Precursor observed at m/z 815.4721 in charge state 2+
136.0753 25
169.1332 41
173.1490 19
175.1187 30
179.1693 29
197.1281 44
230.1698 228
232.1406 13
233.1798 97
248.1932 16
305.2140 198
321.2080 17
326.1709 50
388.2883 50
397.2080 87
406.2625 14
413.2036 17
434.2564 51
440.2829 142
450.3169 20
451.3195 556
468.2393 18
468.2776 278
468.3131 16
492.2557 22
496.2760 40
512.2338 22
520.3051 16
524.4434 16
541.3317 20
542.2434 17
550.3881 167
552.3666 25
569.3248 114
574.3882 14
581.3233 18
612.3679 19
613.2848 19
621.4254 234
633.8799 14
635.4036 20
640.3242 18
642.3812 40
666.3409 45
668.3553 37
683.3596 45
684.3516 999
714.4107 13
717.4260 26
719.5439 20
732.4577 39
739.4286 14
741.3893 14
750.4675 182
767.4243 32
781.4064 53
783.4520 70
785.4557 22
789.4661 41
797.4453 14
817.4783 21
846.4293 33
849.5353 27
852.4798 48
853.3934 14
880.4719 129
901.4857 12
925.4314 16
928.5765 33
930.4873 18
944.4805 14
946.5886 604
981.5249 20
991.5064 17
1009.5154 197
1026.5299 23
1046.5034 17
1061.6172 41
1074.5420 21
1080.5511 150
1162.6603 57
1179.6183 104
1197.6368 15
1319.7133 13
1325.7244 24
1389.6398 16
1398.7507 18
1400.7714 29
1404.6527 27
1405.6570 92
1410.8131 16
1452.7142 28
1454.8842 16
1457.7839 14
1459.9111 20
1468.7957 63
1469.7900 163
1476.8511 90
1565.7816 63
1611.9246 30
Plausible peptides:
1. (+304.21)-YTDPVEAVK(+304.21) (prob. 99%)
Formula: C62[13C]14H122N12[15N]4O22
Precursor error: +1.6 ppm
Share of listed intensity explained: 69%
Bonds covered: 8 of 8
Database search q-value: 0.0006
Source protein: Succinyl-CoA:3-ketoacid coenzyme A transferase 1, mitochondrial (Oxct1, Q9D0K2)
Position in protein: 43-51
Observed mass: 1628.930 Da
Order not shown by the fragments: none
Assigned peaks: 136.0753 Y immonium | 169.1332 internal PV-CO | 197.1281 internal PV | 305.2140 intact tag | 326.1709 internal PVE | 397.2080 internal PVEA | 413.2036 internal TDPV | 440.2829 a1 | 451.3195 y1 | 468.2776 b1 | 496.2760 internal PVEAV | 541.3317 a2 | 550.3881 y2 | 569.3248 b2 | 621.4254 y3 | 666.3409 b3-H2O | 684.3516 b3 | 732.4577 y4-H2O | 750.4675 y4 | 781.4064 b4 | 849.5353 y5 | 852.4798 a5 | 880.4719 b5 | 928.5765 y6-H2O | 946.5886 y6 | 981.5249 a6 | 991.5064 b6-H2O | 1009.5154 b6 | 1061.6172 y7 | 1080.5511 b7 | 1162.6603 y8 | 1179.6183 b8

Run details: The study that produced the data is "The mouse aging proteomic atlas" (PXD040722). Source organism: Mus musculus. Sample details: strain: C57BL/6J; genotype: wild type; mixed in run: ages 6, 15, 24 and 30 months. The proteins underwent trypsin digestion. Spectra from Orbitrap Fusion Lumos.